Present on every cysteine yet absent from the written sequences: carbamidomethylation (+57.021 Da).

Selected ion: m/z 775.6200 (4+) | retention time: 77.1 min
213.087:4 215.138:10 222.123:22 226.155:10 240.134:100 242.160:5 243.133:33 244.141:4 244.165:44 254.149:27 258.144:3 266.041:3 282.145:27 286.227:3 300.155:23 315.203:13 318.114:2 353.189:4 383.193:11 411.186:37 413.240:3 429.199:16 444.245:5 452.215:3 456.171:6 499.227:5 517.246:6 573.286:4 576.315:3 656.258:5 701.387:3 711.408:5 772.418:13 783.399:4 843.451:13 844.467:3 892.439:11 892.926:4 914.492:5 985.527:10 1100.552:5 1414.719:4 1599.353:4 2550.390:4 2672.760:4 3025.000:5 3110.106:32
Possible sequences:
1. EKPDQ(+0.98)DAEGKAEEKEGEKDAAAAKEEAPK (65%)
2. EKPDQDAEGKAEEKEGEKDAAAAKEEAPK with an M+1 precursor (25%)
A deamidated peptide is hard to tell from a heavier isotope of the unmodified one.
Measured neutral mass: 3098.451 Da
Fragment matches for the first candidate:
  244.165 y2
  315.203 y3
  444.245 y4
  573.286 y5
  701.387 y6
  772.418 y7
  843.451 y8
  914.492 y9
  985.527 y10
  1100.552 y11
  1414.719 y14
  258.144 b2
  226.155 y2-H2O
  892.439 y17-NH3++
  240.134 b2-H2O
  452.215 b4-H2O
  213.087 PD internal

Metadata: Taxon: Homo sapiens. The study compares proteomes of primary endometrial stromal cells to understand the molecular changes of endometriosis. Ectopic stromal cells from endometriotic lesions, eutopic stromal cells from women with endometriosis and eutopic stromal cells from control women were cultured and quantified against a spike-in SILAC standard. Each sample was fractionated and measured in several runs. Sample details: material: eutopic endometrial stromal cells; clinical group: control (no endometriosis); method: SILAC spike-in standard, Q Exactive LC-MS/MS. The sample was digested using trypsin. Peptide fragmentation: HCD.